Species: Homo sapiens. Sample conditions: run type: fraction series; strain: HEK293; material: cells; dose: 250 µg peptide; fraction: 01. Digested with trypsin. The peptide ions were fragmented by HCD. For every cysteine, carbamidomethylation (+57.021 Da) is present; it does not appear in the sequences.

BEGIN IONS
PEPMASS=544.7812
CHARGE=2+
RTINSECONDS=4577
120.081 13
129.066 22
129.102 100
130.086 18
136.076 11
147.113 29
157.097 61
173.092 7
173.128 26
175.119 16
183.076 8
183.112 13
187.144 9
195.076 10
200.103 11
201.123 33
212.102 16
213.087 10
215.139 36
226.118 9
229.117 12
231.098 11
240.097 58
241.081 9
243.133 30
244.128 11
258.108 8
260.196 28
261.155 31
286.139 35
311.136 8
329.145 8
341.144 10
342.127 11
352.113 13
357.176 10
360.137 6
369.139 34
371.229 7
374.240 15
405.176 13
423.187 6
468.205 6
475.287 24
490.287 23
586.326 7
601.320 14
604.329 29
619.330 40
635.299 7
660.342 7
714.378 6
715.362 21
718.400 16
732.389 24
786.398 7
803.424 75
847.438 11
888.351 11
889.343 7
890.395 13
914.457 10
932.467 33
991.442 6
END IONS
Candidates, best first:
1) [+43.0058]-LEAQETLNK	0.99
Modifications: carbamylation on the N-terminus; Mass error: -2.9 ppm; Explained intensity: 57%; Protein match: Golgi integral membrane protein 4 (GOLIM4, O00461); Location: 94-102; Taxon: Homo sapiens; Precursor neutral mass: 1087.548 Da; Order not shown by the fragments: none
Fragment annotation:
129.102 → a1
130.086 → y1-NH3
147.113 → y1
157.097 → b1
187.144 → int(TL-CO)
200.103 → int(AQ)
213.087 → int(ET-H2O)
215.139 → int(TL)
231.098 → int(ET)
240.097 → int(QE-H2O)
244.128 → y2-NH3
258.108 → int(QE)
261.155 → y2
286.139 → b2
311.136 → int(EAQ-H2O)
329.145 → int(EAQ)
357.176 → b3
374.240 → y3
468.205 → b4-NH3
475.287 → y4
604.329 → y5
714.378 → y6-H2O
715.362 → y6-NH3
732.389 → y6
786.398 → y7-NH3
803.424 → y7
914.457 → y8-H2O
932.467 → y8